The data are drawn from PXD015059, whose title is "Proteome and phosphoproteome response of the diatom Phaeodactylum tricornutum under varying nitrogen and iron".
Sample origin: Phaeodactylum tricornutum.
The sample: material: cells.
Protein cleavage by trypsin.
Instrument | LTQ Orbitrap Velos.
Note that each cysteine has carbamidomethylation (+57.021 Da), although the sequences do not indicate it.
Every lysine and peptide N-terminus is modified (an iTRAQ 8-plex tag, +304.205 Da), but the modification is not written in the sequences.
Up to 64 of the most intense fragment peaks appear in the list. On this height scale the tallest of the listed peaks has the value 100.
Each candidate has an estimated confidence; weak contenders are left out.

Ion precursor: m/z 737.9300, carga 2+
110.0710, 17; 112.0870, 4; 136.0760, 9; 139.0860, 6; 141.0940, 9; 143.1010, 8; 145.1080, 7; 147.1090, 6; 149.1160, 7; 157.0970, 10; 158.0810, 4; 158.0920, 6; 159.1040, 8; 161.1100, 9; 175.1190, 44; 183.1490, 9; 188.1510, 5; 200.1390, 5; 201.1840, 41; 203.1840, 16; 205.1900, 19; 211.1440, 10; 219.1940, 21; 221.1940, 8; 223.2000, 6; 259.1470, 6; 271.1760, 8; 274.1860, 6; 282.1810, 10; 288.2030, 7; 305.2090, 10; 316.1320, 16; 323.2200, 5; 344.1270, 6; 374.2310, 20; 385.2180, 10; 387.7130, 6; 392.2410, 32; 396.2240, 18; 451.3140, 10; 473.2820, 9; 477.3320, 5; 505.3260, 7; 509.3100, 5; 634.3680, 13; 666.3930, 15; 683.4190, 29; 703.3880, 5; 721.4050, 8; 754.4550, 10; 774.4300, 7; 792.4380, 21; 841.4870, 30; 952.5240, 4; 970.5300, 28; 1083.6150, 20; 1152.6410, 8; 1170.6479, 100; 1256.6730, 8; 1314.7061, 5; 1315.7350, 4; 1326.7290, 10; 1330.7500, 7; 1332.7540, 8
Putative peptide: SIESAPLANIR 99%
Mods: only the fixed ones | Formula: C57[13C]7H111N18[15N]O20 | Theoretical neutral mass: 1473.8458 Da | Error: -0.2 ppm | Bonds covered: 8 of 10 | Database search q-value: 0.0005 | Protein's organism: Phaeodactylum tricornutum | Residues the ladder does not order: P6-L7, A8-N9
Assigned peaks:
112.0870 → R-NH3 immonium
158.0920 → y1-NH3
175.1190 → y1
183.1490 → internal-PL-CO
211.1440 → internal-PL
271.1760 → y2-NH3
282.1810 → internal-APL
288.2030 → y2
385.2180 → y3-NH3
392.2410 → b1
396.2240 → internal-PLAN
473.2820 → y4
477.3320 → a2
505.3260 → b2
509.3100 → internal-PLANI
634.3680 → b3
666.3930 → y6-NH3
683.4190 → y6
703.3880 → b4-H2O
721.4050 → b4
754.4550 → y7
774.4300 → b5-H2O
792.4380 → b5
841.4870 → y8
952.5240 → y9-H2O
970.5300 → y9
1083.6150 → y10